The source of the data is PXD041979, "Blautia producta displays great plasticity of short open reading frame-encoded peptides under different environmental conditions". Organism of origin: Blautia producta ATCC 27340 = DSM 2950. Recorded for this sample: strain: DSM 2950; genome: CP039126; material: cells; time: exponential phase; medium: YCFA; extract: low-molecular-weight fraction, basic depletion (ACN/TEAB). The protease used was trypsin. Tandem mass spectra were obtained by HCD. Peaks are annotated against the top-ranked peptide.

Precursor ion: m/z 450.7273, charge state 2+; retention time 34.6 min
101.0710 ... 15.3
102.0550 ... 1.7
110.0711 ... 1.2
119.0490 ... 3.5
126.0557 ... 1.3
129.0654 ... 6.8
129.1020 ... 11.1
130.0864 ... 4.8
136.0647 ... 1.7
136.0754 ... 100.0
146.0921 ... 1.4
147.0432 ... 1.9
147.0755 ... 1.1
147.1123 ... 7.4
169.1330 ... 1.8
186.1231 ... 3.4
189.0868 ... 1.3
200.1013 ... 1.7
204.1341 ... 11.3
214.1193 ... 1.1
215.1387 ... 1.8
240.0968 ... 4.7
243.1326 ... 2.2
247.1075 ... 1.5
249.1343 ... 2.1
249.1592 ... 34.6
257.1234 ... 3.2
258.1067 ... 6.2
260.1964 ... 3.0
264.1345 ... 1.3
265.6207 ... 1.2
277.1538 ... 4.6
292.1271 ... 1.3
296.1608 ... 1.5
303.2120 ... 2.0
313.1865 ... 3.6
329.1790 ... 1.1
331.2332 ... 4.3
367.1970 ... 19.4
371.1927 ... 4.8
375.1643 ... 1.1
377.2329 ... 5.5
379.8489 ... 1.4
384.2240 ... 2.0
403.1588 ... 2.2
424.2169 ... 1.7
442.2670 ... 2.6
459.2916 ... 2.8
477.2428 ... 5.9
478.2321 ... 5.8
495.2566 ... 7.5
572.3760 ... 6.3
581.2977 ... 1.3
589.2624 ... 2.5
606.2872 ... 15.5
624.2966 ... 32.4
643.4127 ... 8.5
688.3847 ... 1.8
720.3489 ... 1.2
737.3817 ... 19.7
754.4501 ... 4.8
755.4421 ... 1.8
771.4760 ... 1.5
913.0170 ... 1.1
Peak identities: y1 at 147.1123, y2 at 204.1341, y3 at 367.1970, y4 at 495.2566, y5 at 624.2966, y6 at 737.3817, b2 at 277.1538, y1-H2O at 129.1020, y1-NH3 at 130.0864, y2-H2O at 186.1231, y4-H2O at 477.2428, y4-NH3 at 478.2321, y5-H2O at 606.2872, y6-NH3 at 720.3489, a2 at 249.1592, internal-LE-CO at 215.1387, internal-EQ-H2O at 240.0968, internal-LE at 243.1326, internal-EQ at 258.1067, internal-QY-CO at 264.1345, internal-QY at 292.1271, internal-LEQ at 371.1927, Q immonium at 101.0710, E immonium at 102.0550, Y immonium at 136.0754
Peptide: YLEQYGK [0.99]
Mods: none
Theoretical neutral mass: 899.4389 Da
Precursor mass error: +1.3 ppm
Backbone bonds with an ion: 6 of 6
From protein: Formate--tetrahydrofolate ligase (fhs, A0ABX6JAV9)
Position in protein: 31-37
Species: Blautia producta
Neutral mass: 899.440 Da
Stretches of unproven order: none